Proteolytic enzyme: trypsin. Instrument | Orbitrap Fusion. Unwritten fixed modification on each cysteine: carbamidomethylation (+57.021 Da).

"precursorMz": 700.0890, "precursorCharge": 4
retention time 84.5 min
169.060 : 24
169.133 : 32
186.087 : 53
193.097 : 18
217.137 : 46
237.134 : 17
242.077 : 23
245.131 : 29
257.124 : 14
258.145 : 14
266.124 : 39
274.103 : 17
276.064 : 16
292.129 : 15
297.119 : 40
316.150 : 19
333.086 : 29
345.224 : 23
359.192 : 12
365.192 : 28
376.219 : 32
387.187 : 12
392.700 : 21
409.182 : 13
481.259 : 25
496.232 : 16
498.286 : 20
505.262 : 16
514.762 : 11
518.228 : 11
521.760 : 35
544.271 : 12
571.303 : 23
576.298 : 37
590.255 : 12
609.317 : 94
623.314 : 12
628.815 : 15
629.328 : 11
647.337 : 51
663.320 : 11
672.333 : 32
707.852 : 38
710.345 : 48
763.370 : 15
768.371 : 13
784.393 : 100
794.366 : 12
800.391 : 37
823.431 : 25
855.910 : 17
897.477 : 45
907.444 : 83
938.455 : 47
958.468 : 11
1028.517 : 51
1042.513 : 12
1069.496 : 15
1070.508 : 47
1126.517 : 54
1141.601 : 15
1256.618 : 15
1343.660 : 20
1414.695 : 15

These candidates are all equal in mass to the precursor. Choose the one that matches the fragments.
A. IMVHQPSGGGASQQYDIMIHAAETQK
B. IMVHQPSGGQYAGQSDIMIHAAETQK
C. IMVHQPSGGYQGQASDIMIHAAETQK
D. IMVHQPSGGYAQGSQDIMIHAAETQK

Candidate C. Matches among the b and y ions: 18 for A, 20 for B, 23 for C and 18 for D.

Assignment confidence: 99%
Fragment assignments: 784.393 (y7), 609.317 (b5), 907.444 (b9), 186.087 (int(QG)), 647.337 (y6), 1028.517 (y9), 1070.508 (b10), 217.137 (a2), 897.477 (y8), 266.124 (int(HQ)), 707.852 (y13 2+), 800.391 (y15 2+), 576.298 (y5), 376.219 (y3), 672.333 (y12 2+), 245.131 (b2), 365.192 (int(VHQ)), 481.259 (b4), 571.303 (y10 2+), 392.700 (y7 2+), 1343.660 (y12), 316.150 (int(SDI)), 855.910 (y16-NH3 2+), 237.134 (int(VH)), 274.103 (int(ASD)), 505.262 (y4), 496.232 (int(MVHQ)), 1256.618 (y11), 1141.601 (y10), 628.815 (y11 2+), 292.129 (int(YQ)), 1414.695 (y13), 763.370 (y14-NH3 2+), 258.145 (y2-NH3), 257.124 (int(GQA)), 409.182 (int(HAAE)), 1042.513 (a10), 590.255 (int(PSGGYQ)), 359.192 (y3-NH3), 387.187 (int(ASDI)), 514.762 (y9 2+), 629.328 (y6-H2O)